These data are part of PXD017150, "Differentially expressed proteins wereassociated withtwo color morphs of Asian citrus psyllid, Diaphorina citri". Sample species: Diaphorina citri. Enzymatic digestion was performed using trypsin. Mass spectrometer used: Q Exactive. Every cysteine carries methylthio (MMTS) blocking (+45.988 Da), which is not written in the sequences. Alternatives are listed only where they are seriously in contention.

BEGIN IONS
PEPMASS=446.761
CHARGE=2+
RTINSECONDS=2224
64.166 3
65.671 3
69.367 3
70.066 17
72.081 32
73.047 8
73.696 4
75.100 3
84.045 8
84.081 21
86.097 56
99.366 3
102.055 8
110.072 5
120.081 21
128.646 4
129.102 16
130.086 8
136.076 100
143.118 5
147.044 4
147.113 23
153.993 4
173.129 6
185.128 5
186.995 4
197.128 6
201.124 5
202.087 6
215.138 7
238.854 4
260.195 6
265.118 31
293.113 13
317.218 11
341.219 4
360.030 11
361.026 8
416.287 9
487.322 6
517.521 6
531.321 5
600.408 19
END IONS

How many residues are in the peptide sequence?
Its length is 8 residues.

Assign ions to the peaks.
72.081 is imm(V), 84.045 is imm(E-H2O), 84.081 is imm(K-NH3), 86.097 is imm(L/I), 102.055 is imm(E), 129.102 is y1-H2O, 130.086 is y1-NH3, 136.076 is imm(Y), 147.113 is y1, 185.128 is internal-LA, 260.195 is y2, 265.118 is a2, 293.113 is b2, 317.218 is y3, 341.219 is internal-LAVG, 416.287 is y4, 487.322 is y5, 600.408 is y6

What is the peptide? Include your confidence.
YELAVGLK (high)